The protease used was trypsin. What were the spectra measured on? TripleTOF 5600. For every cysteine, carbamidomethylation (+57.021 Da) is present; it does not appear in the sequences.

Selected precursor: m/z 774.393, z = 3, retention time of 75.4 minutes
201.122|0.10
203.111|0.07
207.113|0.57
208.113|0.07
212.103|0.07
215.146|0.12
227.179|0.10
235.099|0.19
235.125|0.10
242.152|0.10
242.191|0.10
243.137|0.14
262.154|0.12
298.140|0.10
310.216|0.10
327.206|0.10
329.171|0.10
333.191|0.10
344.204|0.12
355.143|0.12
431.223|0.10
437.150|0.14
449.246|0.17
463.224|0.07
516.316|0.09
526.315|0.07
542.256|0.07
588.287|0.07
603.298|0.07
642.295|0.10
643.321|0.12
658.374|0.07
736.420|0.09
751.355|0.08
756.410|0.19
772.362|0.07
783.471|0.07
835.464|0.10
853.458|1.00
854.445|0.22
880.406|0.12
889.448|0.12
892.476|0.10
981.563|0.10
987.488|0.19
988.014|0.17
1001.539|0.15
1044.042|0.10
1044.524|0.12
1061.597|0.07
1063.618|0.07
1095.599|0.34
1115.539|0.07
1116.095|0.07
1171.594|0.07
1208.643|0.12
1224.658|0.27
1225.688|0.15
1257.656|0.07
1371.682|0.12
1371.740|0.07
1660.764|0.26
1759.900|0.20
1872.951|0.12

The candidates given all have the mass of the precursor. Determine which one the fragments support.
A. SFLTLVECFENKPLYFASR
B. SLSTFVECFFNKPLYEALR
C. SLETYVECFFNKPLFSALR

It is A, SFLTLVECFENKPLYFASR.

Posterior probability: 0.99
Fragment matches: 207.113 (a2), 262.154 (y2), 333.191 (y3), 431.223 (b4-H2O), 437.150 (int. ECF), 449.246 (b4), 463.224 (y4-NH3), 643.321 (y5), 756.410 (y6), 835.464 (y7-H2O), 853.458 (y7), 981.563 (y8), 987.488 (y16²⁺), 1044.042 (y17²⁺), 1095.599 (y9), 1224.658 (y10), 1371.682 (y11), 1660.764 (y13), 1872.951 (y15)